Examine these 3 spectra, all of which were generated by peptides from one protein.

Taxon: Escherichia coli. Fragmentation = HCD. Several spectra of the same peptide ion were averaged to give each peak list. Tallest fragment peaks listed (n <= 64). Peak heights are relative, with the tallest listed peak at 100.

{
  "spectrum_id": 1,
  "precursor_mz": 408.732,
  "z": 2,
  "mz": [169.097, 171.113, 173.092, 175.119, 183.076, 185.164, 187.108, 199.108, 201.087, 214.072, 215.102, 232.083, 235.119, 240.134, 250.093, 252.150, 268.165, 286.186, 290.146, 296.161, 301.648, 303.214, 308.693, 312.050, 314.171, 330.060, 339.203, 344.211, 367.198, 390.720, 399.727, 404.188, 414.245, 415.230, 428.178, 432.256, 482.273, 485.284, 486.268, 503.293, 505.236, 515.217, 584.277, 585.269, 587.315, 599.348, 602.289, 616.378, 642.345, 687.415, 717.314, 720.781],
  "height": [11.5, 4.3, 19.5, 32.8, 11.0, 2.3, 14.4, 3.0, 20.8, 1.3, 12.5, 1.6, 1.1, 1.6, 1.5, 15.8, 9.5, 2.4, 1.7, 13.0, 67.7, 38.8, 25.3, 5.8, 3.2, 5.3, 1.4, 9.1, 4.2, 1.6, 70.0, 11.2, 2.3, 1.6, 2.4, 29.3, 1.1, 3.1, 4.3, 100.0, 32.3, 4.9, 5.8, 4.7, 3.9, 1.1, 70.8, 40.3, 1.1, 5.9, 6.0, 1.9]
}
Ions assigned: a2 = 173.092, y1 = 175.119, b2-H2O = 183.076, b2 = 201.087, y4++ = 252.150, b3-H2O = 296.161, y2 = 303.214, y5++ = 308.693, b3 = 314.171, y6++ = 344.211, b4-H2O = 367.198, prec-H2O++ = 399.727, y3-H2O = 414.245, y3-NH3 = 415.230, y3 = 432.256, y4-H2O = 485.284, y4-NH3 = 486.268, y4 = 503.293, y5-NH3 = 599.348, y5 = 616.378, b6 = 642.345, y6 = 687.415
Sequence: EAIAEKR
Est. probability: 0.99

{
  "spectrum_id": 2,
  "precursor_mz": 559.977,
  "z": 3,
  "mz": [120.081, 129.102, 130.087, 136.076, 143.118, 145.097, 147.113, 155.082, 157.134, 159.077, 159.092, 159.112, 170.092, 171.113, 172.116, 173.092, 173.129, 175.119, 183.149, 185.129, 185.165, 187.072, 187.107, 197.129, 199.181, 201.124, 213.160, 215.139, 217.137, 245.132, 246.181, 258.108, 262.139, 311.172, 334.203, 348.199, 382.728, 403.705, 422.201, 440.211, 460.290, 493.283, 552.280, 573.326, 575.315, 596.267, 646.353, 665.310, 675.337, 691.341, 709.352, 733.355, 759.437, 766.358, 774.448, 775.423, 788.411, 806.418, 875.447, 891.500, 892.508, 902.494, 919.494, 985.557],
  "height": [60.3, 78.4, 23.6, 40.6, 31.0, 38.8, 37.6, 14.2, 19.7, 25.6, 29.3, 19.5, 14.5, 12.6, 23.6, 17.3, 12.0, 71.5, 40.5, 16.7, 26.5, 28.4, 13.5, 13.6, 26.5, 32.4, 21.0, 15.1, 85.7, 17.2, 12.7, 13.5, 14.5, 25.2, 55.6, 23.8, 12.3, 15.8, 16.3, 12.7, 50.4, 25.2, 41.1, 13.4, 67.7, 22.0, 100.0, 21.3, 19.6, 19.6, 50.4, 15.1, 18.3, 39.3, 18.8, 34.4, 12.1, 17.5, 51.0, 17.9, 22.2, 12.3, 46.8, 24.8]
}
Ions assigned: y1 = 175.119, b7++ = 403.705, y4 = 460.290, internal-LHEL = 493.283, y5 = 575.315, b5 = 596.267, y6 = 646.353, b6-H2O = 691.341, b6 = 709.352, y7 = 759.437, a8 = 891.500, b8 = 919.494
Sequence: ESLHELPLIAN(+0.98)TIAR
Est. probability: 0.99

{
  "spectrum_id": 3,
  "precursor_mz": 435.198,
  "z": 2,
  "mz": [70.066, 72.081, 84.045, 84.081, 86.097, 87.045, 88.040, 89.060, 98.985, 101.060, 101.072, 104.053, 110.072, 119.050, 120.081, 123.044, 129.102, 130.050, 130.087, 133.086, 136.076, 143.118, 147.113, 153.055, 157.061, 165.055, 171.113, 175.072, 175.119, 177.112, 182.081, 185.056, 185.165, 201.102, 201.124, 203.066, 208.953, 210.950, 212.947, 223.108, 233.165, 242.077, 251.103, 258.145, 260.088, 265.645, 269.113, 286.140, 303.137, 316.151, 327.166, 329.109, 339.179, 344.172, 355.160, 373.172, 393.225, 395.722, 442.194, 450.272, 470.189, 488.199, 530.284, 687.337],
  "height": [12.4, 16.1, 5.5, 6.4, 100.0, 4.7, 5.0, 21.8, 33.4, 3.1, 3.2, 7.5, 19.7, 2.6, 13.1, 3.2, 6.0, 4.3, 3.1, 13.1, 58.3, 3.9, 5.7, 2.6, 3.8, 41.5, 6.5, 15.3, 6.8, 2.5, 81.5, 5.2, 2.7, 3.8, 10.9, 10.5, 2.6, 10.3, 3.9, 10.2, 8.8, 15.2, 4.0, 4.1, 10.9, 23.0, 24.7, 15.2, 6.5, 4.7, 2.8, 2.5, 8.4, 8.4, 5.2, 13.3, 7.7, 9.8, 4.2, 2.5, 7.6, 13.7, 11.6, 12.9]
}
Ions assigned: L/I immonium = 86.097, a1 = 88.040, Y immonium = 136.076, internal-GL-CO = 143.118, internal-GL = 171.113, a2 = 175.072, y1 = 182.081, b2-H2O = 185.056, internal-IS = 201.124, b2 = 203.066, b3-H2O = 242.077, y2-H2O = 251.103, internal-SGL = 258.145, b3 = 260.088, y2 = 269.113, internal-GLD = 286.140, internal-DIS = 316.151, b4-H2O = 355.160, b4 = 373.172, b5-H2O = 470.189, b5 = 488.199
Sequence: DSGLDISY
Est. probability: 0.99

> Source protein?
Ketol-acid reductoisomerase (NADP(+)) (ilvC, P05793).

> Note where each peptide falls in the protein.
DSGLDISY (58-65), EAIAEKR (70-76), ESLHELPLIANTIAR (389-403).

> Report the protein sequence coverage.
30 of 491 amino acid residues (6%).